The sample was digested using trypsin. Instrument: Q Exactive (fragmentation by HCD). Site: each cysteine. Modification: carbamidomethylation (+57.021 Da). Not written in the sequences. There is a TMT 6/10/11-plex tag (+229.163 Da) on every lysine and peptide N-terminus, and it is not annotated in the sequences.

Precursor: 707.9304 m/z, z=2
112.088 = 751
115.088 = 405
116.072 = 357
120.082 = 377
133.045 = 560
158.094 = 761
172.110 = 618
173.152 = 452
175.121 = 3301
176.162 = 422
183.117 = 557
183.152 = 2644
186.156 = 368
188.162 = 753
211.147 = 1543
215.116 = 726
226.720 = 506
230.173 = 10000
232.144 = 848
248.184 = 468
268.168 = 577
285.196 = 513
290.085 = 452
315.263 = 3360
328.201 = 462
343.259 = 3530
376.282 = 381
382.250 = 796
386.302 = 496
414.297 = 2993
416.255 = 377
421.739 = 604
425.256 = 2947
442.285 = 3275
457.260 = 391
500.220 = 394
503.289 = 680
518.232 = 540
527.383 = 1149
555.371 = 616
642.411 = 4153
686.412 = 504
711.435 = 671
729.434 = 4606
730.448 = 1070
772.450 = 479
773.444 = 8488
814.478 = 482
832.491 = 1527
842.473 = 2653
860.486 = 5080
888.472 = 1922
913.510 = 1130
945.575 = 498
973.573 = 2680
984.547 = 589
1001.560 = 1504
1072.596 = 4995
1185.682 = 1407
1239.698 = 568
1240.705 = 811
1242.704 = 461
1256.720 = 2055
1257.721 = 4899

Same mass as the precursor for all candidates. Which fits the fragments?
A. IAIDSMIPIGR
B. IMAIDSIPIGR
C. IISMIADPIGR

Chosen: A (IAIDSMIPIGR).

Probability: 99%
Assigned peaks: 112.088: imm(R-NH3); 158.094: y(1)-NH3; 175.121: y(1); 183.152: int(IP-CO); 211.147: int(IP); 215.116: y(2)-NH3; 230.173: whole tag; 232.144: y(2); 268.168: int(PIG); 315.263: a(1); 328.201: y(3)-NH3; 343.259: b(1); 386.302: a(2); 414.297: b(2); 425.256: y(4)-NH3; 442.285: y(4); 527.383: b(3); 555.371: y(5); 642.411: b(4); 686.412: y(6); 711.435: b(5)-H2O; 773.444: y(7); 832.491: a(6); 842.473: b(6)-H2O; 860.486: b(6); 888.472: y(8); 945.575: a(7); 973.573: b(7); 1001.560: y(9); 1072.596: y(10)